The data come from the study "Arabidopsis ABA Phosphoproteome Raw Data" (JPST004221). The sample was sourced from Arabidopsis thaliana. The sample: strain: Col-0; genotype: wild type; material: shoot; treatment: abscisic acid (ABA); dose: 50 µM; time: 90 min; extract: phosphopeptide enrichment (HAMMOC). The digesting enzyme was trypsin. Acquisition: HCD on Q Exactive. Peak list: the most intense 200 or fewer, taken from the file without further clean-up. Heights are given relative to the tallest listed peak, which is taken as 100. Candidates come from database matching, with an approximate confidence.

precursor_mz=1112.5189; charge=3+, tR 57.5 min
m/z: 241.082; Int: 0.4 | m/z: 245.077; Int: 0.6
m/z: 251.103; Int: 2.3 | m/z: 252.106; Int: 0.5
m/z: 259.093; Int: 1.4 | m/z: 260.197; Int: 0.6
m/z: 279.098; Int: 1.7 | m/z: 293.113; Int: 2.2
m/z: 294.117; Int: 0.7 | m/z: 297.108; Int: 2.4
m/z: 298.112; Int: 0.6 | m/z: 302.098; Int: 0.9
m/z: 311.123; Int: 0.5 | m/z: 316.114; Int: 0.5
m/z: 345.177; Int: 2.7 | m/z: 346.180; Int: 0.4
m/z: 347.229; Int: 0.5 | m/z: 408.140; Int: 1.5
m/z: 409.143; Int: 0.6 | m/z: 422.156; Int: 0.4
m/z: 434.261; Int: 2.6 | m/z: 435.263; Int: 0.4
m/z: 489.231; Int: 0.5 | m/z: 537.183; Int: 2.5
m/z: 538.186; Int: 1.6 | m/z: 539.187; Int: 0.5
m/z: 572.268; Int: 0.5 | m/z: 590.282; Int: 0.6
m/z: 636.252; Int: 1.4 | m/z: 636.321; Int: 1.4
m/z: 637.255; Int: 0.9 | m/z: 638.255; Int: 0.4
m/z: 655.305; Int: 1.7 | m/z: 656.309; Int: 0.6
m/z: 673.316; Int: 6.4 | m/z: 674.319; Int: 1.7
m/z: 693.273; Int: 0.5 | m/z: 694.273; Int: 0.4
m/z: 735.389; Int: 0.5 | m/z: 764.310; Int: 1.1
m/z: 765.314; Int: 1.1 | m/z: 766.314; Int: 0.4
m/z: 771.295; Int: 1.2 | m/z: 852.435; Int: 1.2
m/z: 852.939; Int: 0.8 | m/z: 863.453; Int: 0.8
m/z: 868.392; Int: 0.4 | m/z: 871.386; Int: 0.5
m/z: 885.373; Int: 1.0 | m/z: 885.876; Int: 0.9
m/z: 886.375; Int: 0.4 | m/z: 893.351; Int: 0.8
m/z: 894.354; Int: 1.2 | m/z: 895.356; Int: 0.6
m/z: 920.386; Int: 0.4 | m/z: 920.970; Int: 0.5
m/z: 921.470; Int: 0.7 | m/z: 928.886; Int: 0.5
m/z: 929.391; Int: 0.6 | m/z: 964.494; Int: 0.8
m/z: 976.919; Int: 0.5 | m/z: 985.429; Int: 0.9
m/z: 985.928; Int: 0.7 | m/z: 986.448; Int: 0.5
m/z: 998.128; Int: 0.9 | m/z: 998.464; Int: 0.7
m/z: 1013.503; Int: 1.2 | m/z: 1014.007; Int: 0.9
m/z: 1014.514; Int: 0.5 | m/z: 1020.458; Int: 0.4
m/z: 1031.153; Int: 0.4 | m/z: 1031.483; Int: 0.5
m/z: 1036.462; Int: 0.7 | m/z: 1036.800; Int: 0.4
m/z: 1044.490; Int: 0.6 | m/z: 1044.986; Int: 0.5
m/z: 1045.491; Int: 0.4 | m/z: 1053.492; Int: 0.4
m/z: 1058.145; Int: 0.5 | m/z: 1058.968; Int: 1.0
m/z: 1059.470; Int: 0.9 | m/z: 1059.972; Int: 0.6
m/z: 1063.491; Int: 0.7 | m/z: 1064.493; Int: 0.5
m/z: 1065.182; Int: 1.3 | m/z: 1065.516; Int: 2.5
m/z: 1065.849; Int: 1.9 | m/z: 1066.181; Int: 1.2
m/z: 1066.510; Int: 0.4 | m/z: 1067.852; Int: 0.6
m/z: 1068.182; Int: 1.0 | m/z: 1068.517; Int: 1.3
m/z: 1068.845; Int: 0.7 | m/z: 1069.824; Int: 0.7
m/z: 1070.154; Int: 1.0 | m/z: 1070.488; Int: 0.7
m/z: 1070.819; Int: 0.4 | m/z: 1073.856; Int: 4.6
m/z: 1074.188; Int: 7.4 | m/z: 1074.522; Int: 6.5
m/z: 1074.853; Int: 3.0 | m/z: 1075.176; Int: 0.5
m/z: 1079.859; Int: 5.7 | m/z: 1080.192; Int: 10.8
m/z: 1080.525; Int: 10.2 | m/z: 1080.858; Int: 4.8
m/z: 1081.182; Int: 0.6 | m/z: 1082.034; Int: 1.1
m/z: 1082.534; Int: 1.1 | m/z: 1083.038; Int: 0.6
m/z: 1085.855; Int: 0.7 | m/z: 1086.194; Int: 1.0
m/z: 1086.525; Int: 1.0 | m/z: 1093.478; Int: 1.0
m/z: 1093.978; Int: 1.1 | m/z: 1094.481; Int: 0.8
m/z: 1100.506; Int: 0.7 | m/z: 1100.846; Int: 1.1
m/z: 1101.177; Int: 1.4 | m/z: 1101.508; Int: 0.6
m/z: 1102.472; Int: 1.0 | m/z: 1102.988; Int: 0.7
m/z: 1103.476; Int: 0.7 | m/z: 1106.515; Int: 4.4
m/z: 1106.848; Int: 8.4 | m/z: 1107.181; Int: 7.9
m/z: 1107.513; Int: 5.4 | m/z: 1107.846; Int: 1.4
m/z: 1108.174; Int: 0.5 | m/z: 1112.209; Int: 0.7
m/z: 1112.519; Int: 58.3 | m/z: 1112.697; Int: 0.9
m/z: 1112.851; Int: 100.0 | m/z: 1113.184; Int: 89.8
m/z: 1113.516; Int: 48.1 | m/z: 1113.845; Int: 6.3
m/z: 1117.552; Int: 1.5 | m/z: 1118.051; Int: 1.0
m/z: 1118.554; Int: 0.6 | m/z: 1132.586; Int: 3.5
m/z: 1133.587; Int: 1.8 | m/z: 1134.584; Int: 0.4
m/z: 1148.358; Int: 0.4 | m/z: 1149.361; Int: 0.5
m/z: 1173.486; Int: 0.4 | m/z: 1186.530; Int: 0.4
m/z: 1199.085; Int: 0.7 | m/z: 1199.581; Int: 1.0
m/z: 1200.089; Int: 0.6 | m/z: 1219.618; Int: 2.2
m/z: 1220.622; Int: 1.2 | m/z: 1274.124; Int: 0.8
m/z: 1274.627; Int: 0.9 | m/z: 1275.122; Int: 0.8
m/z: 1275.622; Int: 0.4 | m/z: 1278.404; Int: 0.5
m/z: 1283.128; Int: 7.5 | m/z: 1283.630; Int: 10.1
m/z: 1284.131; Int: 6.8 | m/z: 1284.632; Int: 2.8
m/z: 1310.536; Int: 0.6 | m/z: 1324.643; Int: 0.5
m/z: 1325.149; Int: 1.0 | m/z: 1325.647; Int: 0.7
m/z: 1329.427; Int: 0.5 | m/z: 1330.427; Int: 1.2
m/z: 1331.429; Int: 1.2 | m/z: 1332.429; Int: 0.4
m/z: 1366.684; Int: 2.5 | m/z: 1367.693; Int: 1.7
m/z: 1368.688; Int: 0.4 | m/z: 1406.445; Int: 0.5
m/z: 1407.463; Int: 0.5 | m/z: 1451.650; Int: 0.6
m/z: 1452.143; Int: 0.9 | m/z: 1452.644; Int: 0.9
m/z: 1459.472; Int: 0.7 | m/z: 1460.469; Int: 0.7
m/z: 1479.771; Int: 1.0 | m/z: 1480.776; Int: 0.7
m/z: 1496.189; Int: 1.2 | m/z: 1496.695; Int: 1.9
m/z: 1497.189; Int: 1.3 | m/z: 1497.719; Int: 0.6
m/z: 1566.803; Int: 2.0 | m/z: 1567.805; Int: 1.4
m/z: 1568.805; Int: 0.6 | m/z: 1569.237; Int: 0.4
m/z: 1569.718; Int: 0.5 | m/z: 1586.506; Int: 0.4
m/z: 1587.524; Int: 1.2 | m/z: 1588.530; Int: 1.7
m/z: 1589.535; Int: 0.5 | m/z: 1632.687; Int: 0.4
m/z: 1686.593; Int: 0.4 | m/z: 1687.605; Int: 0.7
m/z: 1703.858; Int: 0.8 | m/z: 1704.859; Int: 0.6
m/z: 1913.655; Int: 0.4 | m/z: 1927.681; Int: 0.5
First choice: KTDGSTT(ph)PAYAHGQHHSIFSPATGAVSDSSLK [0.98]
Mods: phosphorylation on T7
Elemental formula: C140H216N41O52P
Calculated mass: 3334.5256 Da
Precursor error: +2.8 ppm
Matched intensity: 81%
From protein: Phosphoenolpyruvate carboxykinase (ATP) 1 (PCK1, Q9T074)
Residues: 116-147
Organism: Arabidopsis thaliana
Neutral mass: 3334.535 Da
Stretches of unproven order: T2-D3, G4-S5, P8-A9, G13-Q14, P21-A22, G24-A25, S27-D28, L31-K32
Peak identities: 260.197 [y2]; 347.229 [y3]; 434.261 [y4]; 636.321 [y6]; 735.389 [y7]; 863.453 [y9]; 964.494 [y10]; 1132.586 [y12]; 1219.618 [y13]; 1366.684 [y14]; 1479.771 [y15]; 1566.803 [y16]; 1703.858 [y17]; 852.435 [y17++]; 920.970 [y18++]; 1013.503 [y20++]; 1082.034 [y21++]; 1117.552 [y22++]; 1199.085 [y23++]; 1283.128 [y25++]; 1496.189 [y29++]; 1069.824 [y31+++]; 345.177 [b3]; 489.231 [b5]; 590.282 [b6]; 771.295 [b7]; 1173.486 [b11]; 1310.536 [b12]; 1632.687 [b15]; 885.373 [b16++]; 928.886 [b17++]; 985.429 [b18++]; 1058.968 [b19++]; 1186.530 [b22++]; 1451.650 [b28++]; 1274.124 [y25-H2O++]; 1324.643 [y26-H3PO4++]; 572.268 [b6-H2O]; 673.316 [b7-H3PO4]; 976.919 [b18-NH3++]; 1053.492 [b20-H3PO4++]; 1093.478 [b20-H2O++]; 1079.859 [parent-H3PO4+++]; 1106.515 [parent-H2O+++]; 1112.519 [parent+++]; 346.180 [b3 M+1]; 435.263 [y4 M+1]; 674.319 [b7-H3PO4 M+1]; 852.939 [y17++ M+1]; 885.876 [b16++ M+1]; 886.375 [b16++ M+2]; 921.470 [y18++ M+1]; 929.391 [b17++ M+1]; 985.928 [b18++ M+1]; 1014.007 [y20++ M+1]; 1014.514 [y20++ M+2]; 1059.470 [b19++ M+1]; 1059.972 [b19++ M+2]; 1070.154 [y31+++ M+1]; 1070.488 [y31+++ M+2]; 1070.819 [y31+++ M+3]; 1080.192 [parent-H3PO4+++ M+1]; 1080.525 [parent-H3PO4+++ M+2]; 1080.858 [parent-H3PO4+++ M+3]; 1082.534 [y21++ M+1]; 1083.038 [y21++ M+2]; 1093.978 [b20-H2O++ M+1]; 1094.481 [b20-H2O++ M+2]; 1106.848 [parent-H2O+++ M+1]; 1107.181 [parent-H2O+++ M+2]; 1107.513 [parent-H2O+++ M+3]; 1112.851 [parent+++ M+1]; 1113.184 [parent+++ M+2]; 1113.516 [parent+++ M+3]; 1118.051 [y22++ M+1]; 1118.554 [y22++ M+2]; 1133.587 [y12 M+1]; 1134.584 [y12 M+2]; 1199.581 [y23++ M+1]; 1200.089 [y23++ M+2]; 1220.622 [y13 M+1]; 1274.627 [y25-H2O++ M+1]; 1275.122 [y25-H2O++ M+2]; 1275.622 [y25-H2O++ M+3]; 1283.630 [y25++ M+1]; 1284.131 [y25++ M+2]; 1284.632 [y25++ M+3]; 1325.149 [y26-H3PO4++ M+1]; 1325.647 [y26-H3PO4++ M+2]; 1367.693 [y14 M+1]; 1368.688 [y14 M+2]; 1452.143 [b28++ M+1]; 1452.644 [b28++ M+2]; 1480.776 [y15 M+1]; 1496.695 [y29++ M+1]; 1497.189 [y29++ M+2]; 1567.805 [y16 M+1]; 1568.805 [y16 M+2]; 1704.859 [y17 M+1]
Further peaks fit a co-eluting peptide: DYEEVGAEGGDDEEDEGEDY, charge 2, m/z 1111.39; its peaks: 279.098 [b2]; 297.108 [y2]; 408.140 [b3]; 537.183 [b4]; 636.252 [b5]; 693.273 [b6]; 764.310 [b7]; 893.351 [b8]; 1329.427 [y12]